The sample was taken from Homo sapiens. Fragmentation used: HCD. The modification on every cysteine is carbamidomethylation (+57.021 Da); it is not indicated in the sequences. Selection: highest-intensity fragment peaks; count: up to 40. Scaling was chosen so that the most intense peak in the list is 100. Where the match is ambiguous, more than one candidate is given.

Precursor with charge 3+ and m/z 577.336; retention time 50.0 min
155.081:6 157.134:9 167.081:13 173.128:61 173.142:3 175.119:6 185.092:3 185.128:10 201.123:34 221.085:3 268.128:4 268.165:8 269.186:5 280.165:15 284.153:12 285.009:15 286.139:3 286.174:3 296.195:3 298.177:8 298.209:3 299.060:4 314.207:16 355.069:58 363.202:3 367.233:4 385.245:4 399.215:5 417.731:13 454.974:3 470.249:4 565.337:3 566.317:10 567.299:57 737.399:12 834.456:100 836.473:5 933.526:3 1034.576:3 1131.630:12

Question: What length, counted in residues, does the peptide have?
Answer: Residues: 17.

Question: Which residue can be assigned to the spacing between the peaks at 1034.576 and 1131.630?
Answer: The separation is 97.054, consistent with proline (P) at residue mass 97.053.

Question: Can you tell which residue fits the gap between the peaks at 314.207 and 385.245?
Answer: The observed gap, 71.038, agrees with the residue mass of alanine (A), 71.037.

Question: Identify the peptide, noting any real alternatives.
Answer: SLLALTPSLPGLPASHR (prob. 0.99)

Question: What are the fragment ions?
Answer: y8 = 834.456, a2 = 173.128, y5 = 567.299, b2 = 201.123, b3 = 314.207, PSL-H2O internal = 280.165, y8(2+) = 417.731, PS-H2O internal = 167.081, y5(2+) = 284.153, y7 = 737.399, y11 = 1131.630, LA internal = 185.128, y11(2+) = 566.317, LA-CO internal = 157.134, LPG internal = 268.165, PSL internal = 298.177, y1 = 175.119, PG internal = 155.081, y3 = 399.215, b4-H2O = 367.233, TPS-H2O internal = 268.128, b4 = 385.245, y4 = 470.249, PS internal = 185.092, PSLPGL internal = 565.337, y10 = 1034.576, b3-H2O = 296.195, TPS internal = 286.139, ALT internal = 286.174

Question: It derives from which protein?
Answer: Ventral anterior homeobox 2 (VAX2, Q9UIW0), residues 199 to 215.

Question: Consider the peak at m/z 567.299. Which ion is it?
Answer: The peak at m/z 567.299 is the ion y5, which here means the last 5 residues (PASHR), charge 1+.